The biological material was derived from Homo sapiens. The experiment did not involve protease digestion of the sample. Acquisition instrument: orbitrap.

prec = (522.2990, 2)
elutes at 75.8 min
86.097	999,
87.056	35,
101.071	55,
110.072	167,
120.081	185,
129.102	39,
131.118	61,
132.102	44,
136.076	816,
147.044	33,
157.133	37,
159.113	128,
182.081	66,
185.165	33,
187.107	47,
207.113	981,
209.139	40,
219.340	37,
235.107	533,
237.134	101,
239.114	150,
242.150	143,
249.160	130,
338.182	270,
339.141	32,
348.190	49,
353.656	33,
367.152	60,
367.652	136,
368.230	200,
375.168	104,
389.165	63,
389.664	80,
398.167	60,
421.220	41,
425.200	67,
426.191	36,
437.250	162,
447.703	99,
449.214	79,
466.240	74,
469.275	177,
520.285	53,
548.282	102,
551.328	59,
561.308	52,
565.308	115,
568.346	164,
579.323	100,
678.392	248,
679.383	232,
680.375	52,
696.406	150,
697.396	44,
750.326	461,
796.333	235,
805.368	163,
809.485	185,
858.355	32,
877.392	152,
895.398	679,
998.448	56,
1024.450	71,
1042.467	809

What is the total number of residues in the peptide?
The peptide has 9 residues.

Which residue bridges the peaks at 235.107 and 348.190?
Difference 113.083, in line with leucine or isoleucine (L/I) (residue mass 113.084).

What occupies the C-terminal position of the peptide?
Leucine or isoleucine [L/I].

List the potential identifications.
{"AYIQVTHVI": 0.99}

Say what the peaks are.
86.097 immonium L/I | 101.071 immonium Q | 110.072 immonium H | 132.102 y1 | 136.076 immonium Y | 207.113 a2 | 209.139 internal HV-CO | 235.107 b2 | 237.134 internal HV | 239.114 internal TH | 242.150 internal IQ | 338.182 internal VTH | 348.190 b3 | 368.230 y3 | 437.250 internal VTHV | 466.240 internal QVTH | 469.275 y4 | 568.346 y5 | 678.392 y6-H2O | 679.383 y6-NH3 | 696.406 y6 | 809.485 y7

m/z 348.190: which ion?
The signal at m/z 348.190 is annotated b3: the first 3 residues (AYI), charge 1+.